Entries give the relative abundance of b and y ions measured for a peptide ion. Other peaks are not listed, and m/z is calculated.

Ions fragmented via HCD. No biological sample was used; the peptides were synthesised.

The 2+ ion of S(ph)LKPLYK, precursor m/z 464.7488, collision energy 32
520.313=999 y4+
310.176=350 y2+
147.113=230 y1+
648.408=130 y5+
423.260=60 y3+
324.708=30 y5++
619.321=20 b5+
260.660=10 y4++
381.250=10 y6++
761.492=10 y6+

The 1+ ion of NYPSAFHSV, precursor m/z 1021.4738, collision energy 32
744.367=999 y7+
342.177=839 y3+
817.363=280 b7+
489.246=220 y4+
904.395=180 b8+
560.283=160 y5+
680.304=150 b6+
907.431=140 y8+
278.114=100 b2+
533.235=70 b5+
647.315=60 y6+

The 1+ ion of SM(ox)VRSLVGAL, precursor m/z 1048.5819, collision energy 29
490.244=999 b4+
814.515=822 y8+
917.487=645 b9+
235.075=379 b2+
577.276=379 b5+
690.360=379 b6+
715.446=379 y7+
789.429=316 b7+
334.143=202 b3+
559.345=202 y6+

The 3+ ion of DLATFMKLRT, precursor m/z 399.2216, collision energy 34
398.231=999 y6++
517.346=859 y4+
648.386=859 y5+
484.273=769 y8++
448.755=659 y7++
389.251=579 y3+
795.455=500 y6+
229.118=260 b2+
324.697=240 y5++
276.167=170 y2+
259.176=70 y4++
896.502=50 y7+
300.155=20 b3+
540.815=20 y9++

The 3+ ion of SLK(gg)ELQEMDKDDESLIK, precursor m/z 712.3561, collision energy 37
147.113=999 y1+
443.261=559 b3+
260.197=529 y2+
819.409=420 y7+
201.123=310 b2+
947.504=310 y8+
1193.572=280 y10+
782.382=250 y13++
1062.531=240 y9+
589.356=230 y5+
1322.614=210 y11+
460.313=200 y4+
704.383=190 y6+
474.256=110 y8++
846.903=110 y14++
773.856=100 b12++

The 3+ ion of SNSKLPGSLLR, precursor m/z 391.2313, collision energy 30
642.393=999 y6+
545.341=490 y5+
288.203=270 y2+
175.119=220 y1+
321.700=220 y6++
488.319=210 y4+
755.477=190 y7+
401.287=160 y3+
202.082=130 b2+
530.293=130 b5+
627.346=110 b6+
684.367=40 b7+
417.209=30 b4+
289.114=20 b3+
542.827=10 y10++

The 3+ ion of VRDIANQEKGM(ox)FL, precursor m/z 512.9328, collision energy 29
629.814=999 b11++
555.325=694 b5+
132.102=599 y1+
484.288=494 b4+
556.296=482 b10++
669.368=411 b6+
279.170=317 y2+
703.348=306 b12++
926.469=294 b8+
740.365=188 y6+
797.426=176 b7+
371.204=165 b3+
335.188=129 b6++
611.322=129 y5+
399.217=94 b7++
278.166=59 b5++
527.786=59 b9++
426.206=47 y3+
868.423=47 y7+
256.177=35 b2+
483.227=35 y4+
1054.564=35 b9+
242.648=24 b4++
463.738=24 b8++
527.255=12 y9++
982.466=12 y8+

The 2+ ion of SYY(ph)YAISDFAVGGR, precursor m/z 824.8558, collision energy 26
808.395=999 y8+
494.132=470 b3+
921.479=470 y9+
992.516=440 y10+
1155.579=370 y11+
728.233=350 b5+
289.162=270 y3+
657.196=210 b4+
721.363=210 y7+
1398.609=210 y12+
251.103=150 b2+
606.336=140 y6+
388.230=130 y4+
841.317=120 b6+
459.267=100 y5+
232.140=70 y2+
175.119=40 y1+

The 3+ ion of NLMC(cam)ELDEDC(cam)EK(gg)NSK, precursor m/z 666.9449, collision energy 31
228.134=999 b2+
1238.495=949 y9+
886.350=919 y13++
820.830=879 y12++
879.399=579 y6+
994.426=569 y7+
1123.468=490 y8+
1351.579=420 y10+
348.188=390 y3+
590.326=380 y4+
234.145=360 y2+
359.175=360 b3+
147.113=350 y1+
719.368=280 y5+
740.815=260 y11++
1480.622=250 y11+
562.238=120 y8++
676.293=120 y10++

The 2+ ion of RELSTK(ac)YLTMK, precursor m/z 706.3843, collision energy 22
1134.615=999 b9+
1033.568=869 b8+
278.153=829 y2+
379.201=829 y3+
567.811=819 b9++
1265.656=759 b10+
147.113=649 y1+
920.484=430 b7+
517.287=220 b8++
757.420=210 b6+
1255.660=210 y10+
492.285=190 y4+
655.348=160 y5+

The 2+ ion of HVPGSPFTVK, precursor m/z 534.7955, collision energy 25
237.135=999 b2+
832.456=989 y8+
416.732=20 y8++
466.266=20 y9++
931.525=20 y9+

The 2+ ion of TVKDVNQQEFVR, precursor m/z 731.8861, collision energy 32
1134.554=999 y9+
631.828=899 y10++
920.458=639 y7+
1019.527=519 y8+
1262.649=460 y10+
806.416=230 y6+
175.119=210 y1+
444.245=200 b4+
678.357=190 y5+
201.123=120 b2+
421.256=100 y3+
550.298=100 y4+
543.314=60 b5+
681.362=50 y11++

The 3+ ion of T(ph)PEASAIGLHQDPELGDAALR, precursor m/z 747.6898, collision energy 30
941.505=999 y9+
917.476=869 y18++
1030.524=519 y20++
881.958=460 y17++
1056.532=350 y10+
981.998=270 y19++
746.381=250 y14++
802.923=240 y15++
661.328=220 y12++
838.442=210 y16++
1184.591=200 y11+
430.277=190 y4+
175.119=170 y1+
471.256=80 y9++
844.452=80 y8+
279.074=60 b2+
408.117=50 b3+